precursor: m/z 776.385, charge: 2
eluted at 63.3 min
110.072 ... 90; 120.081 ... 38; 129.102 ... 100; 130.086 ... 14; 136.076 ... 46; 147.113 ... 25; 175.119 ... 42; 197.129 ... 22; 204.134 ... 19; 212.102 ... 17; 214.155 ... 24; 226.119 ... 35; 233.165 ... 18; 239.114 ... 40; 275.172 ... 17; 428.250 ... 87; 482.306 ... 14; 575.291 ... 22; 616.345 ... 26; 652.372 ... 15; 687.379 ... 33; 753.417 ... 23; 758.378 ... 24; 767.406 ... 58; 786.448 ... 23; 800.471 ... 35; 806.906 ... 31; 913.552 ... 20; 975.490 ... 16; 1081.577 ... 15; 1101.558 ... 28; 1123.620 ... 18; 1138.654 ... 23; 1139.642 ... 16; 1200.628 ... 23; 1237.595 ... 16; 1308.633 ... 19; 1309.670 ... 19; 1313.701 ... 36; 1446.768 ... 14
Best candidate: DKADFC(pam)IIHYAGK - leaning, 70%
Observed mass: 1550.755 Da
Fragment ions: 147.11 = y1 | 204.13 = y2 | 275.17 = y3 | 575.29 = y5 | 975.49 = y8 | 1237.60 = y10 | 1308.63 = y11 | 129.10 = y1-H2O | 130.09 = y1-NH3 | 226.12 = b2-H2O | 110.07 = imm(H) | 120.08 = imm(F) | 136.08 = imm(Y)

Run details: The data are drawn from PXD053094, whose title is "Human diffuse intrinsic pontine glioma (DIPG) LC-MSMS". Sampled organism(s): Homo sapiens. Experimental condition: material: anti-Flag immunoprecipitate from whole-cell lysate; extract: Flag affinity pull-down, SDS-PAGE gel bands. The proteins had been digested by trypsin. Fragmentation: HCD; instrument: Q Exactive HF.